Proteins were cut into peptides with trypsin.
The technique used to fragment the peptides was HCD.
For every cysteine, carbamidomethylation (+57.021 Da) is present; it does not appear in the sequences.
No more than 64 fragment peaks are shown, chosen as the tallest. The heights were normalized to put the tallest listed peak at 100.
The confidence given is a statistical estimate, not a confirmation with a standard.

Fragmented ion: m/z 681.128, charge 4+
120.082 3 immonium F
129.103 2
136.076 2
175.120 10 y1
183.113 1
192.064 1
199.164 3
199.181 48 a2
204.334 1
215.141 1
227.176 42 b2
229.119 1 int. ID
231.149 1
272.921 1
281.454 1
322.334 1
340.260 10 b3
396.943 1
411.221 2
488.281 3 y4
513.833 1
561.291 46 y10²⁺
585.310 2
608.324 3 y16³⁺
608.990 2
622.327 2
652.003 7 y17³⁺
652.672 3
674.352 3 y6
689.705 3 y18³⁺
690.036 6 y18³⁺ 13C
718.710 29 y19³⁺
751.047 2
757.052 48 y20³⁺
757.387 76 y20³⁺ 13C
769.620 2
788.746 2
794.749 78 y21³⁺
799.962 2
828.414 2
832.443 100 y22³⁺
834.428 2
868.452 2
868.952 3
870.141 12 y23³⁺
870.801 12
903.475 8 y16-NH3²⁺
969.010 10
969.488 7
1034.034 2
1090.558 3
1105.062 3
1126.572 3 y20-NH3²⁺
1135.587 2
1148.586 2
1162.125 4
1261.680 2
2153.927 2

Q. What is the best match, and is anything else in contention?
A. LLIIDSIMALFRVDFSGRGELAER
Posterior probability: 99%

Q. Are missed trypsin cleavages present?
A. Number missed: 2, directly after R12 and R18.